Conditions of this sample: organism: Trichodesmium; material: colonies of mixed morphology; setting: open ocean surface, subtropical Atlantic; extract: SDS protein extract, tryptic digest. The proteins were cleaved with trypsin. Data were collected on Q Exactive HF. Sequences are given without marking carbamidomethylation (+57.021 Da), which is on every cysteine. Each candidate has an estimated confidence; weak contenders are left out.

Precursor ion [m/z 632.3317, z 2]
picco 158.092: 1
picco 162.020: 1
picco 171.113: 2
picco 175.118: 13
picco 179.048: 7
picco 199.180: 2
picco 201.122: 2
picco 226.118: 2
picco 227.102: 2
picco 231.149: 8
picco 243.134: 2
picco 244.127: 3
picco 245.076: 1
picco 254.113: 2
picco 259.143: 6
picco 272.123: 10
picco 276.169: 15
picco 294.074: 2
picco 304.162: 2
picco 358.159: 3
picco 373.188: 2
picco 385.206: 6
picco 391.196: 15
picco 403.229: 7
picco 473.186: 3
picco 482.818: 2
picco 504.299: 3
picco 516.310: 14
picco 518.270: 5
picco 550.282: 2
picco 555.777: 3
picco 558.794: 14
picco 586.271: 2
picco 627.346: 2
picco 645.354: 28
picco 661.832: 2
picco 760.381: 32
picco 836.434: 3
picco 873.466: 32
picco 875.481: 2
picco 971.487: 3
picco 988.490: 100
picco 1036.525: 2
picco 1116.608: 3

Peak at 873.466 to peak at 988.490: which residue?
The interval measures 115.024 and matches aspartate (D), residue mass 115.027.

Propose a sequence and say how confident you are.
1) FKDIDELVER [confident, 99%]

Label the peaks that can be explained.
y(1)-NH3+ = 158.092, y(1)+ = 175.118, int. EL = 243.134, int. KD = 244.127, int. DE = 245.076, b(2)-NH3+ = 259.143, b(2)+ = 276.169, y(2)+ = 304.162, int. IDE = 358.159, b(3)-H2O+ = 373.188, b(3)+ = 391.196, y(3)+ = 403.229, int. DIDE = 473.186, y(4)+ = 516.310, y(9)-NH3++ = 550.282, y(9)++ = 558.794, y(5)-H2O+ = 627.346, y(5)+ = 645.354, y(6)+ = 760.381, y(7)+ = 873.466, y(8)+ = 988.490

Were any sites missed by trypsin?
n = 1; after K2.

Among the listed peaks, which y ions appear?
y1, y2, y3, y4, y5, y6, y7, y8 and y9.

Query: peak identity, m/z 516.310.
That's y(4)+ at m/z 516.310, in other words the last 4 residues (LVER), charge 1+.